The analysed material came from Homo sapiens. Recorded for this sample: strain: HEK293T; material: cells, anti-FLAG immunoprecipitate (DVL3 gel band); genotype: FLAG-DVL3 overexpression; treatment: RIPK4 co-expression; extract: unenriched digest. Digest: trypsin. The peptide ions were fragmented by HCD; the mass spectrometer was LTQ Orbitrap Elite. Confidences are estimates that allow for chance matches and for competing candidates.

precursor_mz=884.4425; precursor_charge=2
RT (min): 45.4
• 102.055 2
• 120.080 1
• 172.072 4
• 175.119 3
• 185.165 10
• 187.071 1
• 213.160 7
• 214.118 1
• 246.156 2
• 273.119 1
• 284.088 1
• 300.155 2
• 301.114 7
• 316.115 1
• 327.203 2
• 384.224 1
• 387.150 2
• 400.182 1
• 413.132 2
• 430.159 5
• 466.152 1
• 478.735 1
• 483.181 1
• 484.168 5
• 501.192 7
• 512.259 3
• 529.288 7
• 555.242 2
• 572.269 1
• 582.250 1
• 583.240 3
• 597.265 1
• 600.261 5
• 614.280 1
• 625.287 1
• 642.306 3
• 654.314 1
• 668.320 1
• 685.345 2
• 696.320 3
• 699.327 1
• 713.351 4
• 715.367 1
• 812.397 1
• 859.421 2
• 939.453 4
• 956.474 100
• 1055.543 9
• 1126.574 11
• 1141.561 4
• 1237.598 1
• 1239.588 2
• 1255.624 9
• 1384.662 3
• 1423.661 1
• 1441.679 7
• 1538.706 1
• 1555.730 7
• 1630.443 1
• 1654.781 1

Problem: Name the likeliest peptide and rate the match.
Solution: IVNGEEAVPGSWPWQV
Confidence: 90%
Could also be: -

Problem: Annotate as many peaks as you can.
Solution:
102.06 Imm-E
172.07 int(NG)
185.17 a2
187.07 int(GE)
213.16 b2
214.12 int(VN)
300.16 int(EAV)
301.11 int(NGE)
316.12 int(GEE)
327.20 b3
384.22 b4
400.18 int(VNGE)
430.16 int(NGEE)
512.26 y4-NH3
529.29 y4
625.29 b6-NH3
642.31 b6
696.32 b7-NH3
713.35 b7
715.37 y5
859.42 y7
939.45 y8-NH3
956.47 y8
1055.54 y9
1126.57 y10
1237.60 y11-H2O
1239.59 b12
1255.62 y11
1384.66 y12
1423.66 y13-H2O
1441.68 y13
1538.71 y14-NH3
1555.73 y14
1654.78 y15

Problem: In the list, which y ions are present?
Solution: y4, y5, y7, y8, y9, y10, y11, y12, y13, y14 and y15.